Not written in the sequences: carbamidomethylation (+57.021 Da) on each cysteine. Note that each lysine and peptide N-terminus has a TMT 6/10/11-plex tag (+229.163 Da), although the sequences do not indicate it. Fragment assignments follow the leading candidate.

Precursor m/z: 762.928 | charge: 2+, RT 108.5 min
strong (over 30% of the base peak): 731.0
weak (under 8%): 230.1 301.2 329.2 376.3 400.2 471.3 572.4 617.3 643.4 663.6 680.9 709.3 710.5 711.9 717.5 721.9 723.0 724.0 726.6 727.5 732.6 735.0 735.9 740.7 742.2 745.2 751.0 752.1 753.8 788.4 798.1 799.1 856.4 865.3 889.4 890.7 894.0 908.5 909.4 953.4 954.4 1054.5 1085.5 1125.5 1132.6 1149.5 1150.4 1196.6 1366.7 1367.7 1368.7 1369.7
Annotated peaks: {"329.2": "b1+", "376.3": "y1+", "400.2": "b2+", "471.3": "b3+", "572.4": "b4+", "709.3": "y4+", "710.5": "y4+ M+1", "753.8": "precursor-H2O++", "953.4": "y6+", "954.4": "y6+ M+1", "1125.5": "y8+", "1149.5": "b9+", "1150.4": "b9+ M+1", "1196.6": "y9+"}
Hits:
- VAATPFM(ox)ADK | 0.99
Mods: oxidation on M7
Calculated monoisotopic mass: 1523.8423 Da
Matched intensity: 24%
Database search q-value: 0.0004
From protein: ABC-type organic anion transporter ABCA8B (Abca8b, Q8K440)
Protein's organism: Mus musculus
Measured neutral mass: 1523.841 Da
Order not fixed by the main ion series: P5-F6, M7-D9

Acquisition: The sample derives from Mus musculus. Digest: trypsin. Data were collected with CID fragmentation on Orbitrap Fusion Lumos. Fragment tolerance: 0.5 m/z.